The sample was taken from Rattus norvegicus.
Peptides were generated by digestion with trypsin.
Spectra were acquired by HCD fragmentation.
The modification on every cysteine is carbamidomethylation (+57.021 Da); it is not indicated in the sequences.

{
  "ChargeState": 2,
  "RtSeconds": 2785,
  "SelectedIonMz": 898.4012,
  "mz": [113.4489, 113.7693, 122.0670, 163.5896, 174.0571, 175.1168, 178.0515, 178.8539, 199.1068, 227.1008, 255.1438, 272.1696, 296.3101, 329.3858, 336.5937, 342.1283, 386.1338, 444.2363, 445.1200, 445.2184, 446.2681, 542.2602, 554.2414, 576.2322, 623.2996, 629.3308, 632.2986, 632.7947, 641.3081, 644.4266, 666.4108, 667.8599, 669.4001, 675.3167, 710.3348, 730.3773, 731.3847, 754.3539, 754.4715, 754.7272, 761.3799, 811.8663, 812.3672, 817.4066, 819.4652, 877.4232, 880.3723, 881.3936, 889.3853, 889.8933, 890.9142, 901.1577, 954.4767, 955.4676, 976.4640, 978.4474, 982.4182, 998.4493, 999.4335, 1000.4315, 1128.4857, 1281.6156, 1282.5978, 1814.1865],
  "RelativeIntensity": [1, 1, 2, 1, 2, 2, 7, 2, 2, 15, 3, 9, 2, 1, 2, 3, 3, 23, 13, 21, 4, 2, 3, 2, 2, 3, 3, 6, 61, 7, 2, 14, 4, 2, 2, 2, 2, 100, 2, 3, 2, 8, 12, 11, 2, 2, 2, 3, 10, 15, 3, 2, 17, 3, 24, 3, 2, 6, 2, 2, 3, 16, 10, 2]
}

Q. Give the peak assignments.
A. y1 +R = 175.1168; y2 +P = 272.1696; y7 = 629.3308; y8 +T = 730.3773; y9 +S = 817.4066; y10 +H = 954.4767; y11 2+ +E = 542.2602; y13 +PT = 1281.6156; y13 2+ = 641.3081; y15 2+ +PE = 754.3539; y16 2+ +D = 811.8663; b1 +(+42.01)-M = 174.0571; b3 +DP = 386.1338; y2-NH3 = 255.1438; y13-H2O 2+ = 632.2986; y13-NH3 2+ = 632.7947; parent-H2O 2+ = 889.3853; int(PT) = 199.1068; int(PE) = 227.1008; int(DPE) = 342.1283; int(PEPTE) = 554.2414; y16 2+ isotope = 812.3672; parent-H2O 2+ isotope = 889.8933

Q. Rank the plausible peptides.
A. (+42.01)-MDPEPTEHSTGGGSVPR (confidence 0.99)

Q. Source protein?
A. Amino acid transporter heavy chain SLC3A2 (Slc3a2, A0A0H2UHQ0), residues 1 to 17.

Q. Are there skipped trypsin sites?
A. Zero.

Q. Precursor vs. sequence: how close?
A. The error is +2.0 ppm, given a calculated m/z of 898.3994.